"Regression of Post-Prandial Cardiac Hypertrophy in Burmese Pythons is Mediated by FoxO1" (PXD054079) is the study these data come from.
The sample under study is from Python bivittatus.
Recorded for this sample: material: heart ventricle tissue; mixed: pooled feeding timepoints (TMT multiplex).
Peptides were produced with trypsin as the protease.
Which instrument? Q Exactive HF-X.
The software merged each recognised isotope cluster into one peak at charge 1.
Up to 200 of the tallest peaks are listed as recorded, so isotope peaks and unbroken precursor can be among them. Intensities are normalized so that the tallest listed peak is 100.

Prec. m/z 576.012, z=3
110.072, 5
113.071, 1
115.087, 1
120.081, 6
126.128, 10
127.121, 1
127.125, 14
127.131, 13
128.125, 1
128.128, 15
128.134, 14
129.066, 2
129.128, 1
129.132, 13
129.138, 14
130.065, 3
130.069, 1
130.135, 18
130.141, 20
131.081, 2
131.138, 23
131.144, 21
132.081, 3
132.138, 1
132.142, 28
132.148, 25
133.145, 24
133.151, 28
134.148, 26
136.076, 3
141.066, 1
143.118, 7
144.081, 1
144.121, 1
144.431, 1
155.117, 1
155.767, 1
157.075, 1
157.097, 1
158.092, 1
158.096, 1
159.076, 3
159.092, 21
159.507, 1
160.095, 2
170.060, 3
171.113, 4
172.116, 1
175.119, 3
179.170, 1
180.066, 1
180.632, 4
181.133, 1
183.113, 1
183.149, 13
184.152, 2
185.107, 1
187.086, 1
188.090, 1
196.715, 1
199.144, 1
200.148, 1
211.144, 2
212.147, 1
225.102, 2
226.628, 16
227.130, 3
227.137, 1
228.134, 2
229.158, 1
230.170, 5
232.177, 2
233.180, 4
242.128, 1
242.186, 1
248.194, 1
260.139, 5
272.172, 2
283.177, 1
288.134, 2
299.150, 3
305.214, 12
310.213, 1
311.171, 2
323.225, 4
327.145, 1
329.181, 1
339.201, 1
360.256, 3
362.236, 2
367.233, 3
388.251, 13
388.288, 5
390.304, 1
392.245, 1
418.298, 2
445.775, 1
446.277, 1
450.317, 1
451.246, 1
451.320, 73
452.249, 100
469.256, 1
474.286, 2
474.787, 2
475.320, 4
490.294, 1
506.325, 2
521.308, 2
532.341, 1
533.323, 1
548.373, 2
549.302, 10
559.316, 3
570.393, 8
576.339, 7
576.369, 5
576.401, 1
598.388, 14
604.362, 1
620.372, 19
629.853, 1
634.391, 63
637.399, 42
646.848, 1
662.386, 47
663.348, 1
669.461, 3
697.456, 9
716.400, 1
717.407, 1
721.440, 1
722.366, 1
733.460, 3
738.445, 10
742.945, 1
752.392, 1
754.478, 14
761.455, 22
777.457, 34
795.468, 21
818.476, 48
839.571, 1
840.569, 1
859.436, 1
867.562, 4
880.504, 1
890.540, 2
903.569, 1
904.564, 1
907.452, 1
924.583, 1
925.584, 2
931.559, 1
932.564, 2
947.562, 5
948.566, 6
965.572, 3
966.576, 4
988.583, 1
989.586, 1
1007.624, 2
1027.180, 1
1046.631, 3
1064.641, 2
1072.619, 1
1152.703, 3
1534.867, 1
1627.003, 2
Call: (+304.21)-M(+15.99)PLVGLGTWK(+304.21) - 99%
Calculated mass: 1725.0144 Da
Backbone bonds with an ion: 9 of 9
Organism: Python bivittatus
Residues whose order the peaks leave open: none
What each peak is: y1 at 451.320, y2 at 637.399, y3 at 738.445, y4 at 795.468, y6 at 965.572, y7 at 1064.641, b1 at 452.249, b2 at 549.302, b3 at 662.386, b4 at 761.455, b5 at 818.476, b6 at 931.559, b7 at 988.583, y2-NH3 at 620.372, y4-H2O at 777.457, y5-H2O at 890.540, y5-H2O(2+) at 445.775, y6-H2O at 947.562, y6-H2O(2+) at 474.286, y7-H2O at 1046.631, b3-CH4SO at 598.388, b4-CH4SO at 697.456, b5-CH4SO at 754.478, b6-CH4SO at 867.562, b7-CH4SO at 924.583, a2 at 521.308, a3 at 634.391, a4 at 733.460, a6 at 903.569, internal GT-CO at 131.081, internal GT-H2O at 141.066, internal GL-CO at 143.118, internal VG at 157.097, internal GT at 159.076, internal GL at 171.113, internal PL-CO at 183.149, internal PL at 211.144, internal GLG at 228.134, internal TW-CO at 260.139, internal TW at 288.134, internal PLV at 310.213, internal GLGT at 329.181, internal PLVG at 367.233, W immonium at 159.092, intact tag at 305.214, reporter ion at 126.128, reporter ion at 127.121, reporter ion at 127.125, reporter ion at 127.131, reporter ion at 128.125, reporter ion at 128.128, reporter ion at 128.134, reporter ion at 129.128, reporter ion at 129.132, reporter ion at 129.138, reporter ion at 130.135, reporter ion at 130.141, reporter ion at 131.138, reporter ion at 131.144, reporter ion at 132.138, reporter ion at 132.142, reporter ion at 132.148, reporter ion at 133.145, reporter ion at 133.151, reporter ion at 134.148, internal GL-CO isotope at 144.121, W immonium isotope at 160.095, internal GL isotope at 172.116, internal PL-CO isotope at 184.152, internal PL isotope at 212.147